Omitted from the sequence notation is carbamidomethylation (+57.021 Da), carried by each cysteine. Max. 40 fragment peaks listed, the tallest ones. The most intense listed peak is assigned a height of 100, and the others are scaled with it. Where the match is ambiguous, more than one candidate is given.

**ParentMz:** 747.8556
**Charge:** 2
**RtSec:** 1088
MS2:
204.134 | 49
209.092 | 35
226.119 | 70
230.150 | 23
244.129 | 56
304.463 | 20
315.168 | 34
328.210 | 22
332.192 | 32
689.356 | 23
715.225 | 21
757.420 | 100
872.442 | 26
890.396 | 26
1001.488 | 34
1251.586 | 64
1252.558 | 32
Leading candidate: DKSYEDPTNIQGK, probability 99%
Molecular formula: C63H99N17O25
Calculated mass: 1493.6998 Da
Intensity explained: 70%
Peptide ends: one end was not made by the enzyme
Residues the ladder does not order: D1-K2, S3-Y4, P7-I10, G12-K13
Peak assignments: {"204.134": "y2", "226.119": "b2-H2O", "244.129": "b2", "315.168": "y3-NH3", "332.192": "y3", "757.420": "y7", "872.442": "y8", "1001.488": "y9", "1251.586": "y11"}

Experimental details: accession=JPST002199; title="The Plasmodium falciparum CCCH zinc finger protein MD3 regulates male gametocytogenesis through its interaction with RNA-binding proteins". Recorded for this sample: organism: Plasmodium falciparum. Peptides were produced with trypsin as the protease. Precursor fragmentation: HCD.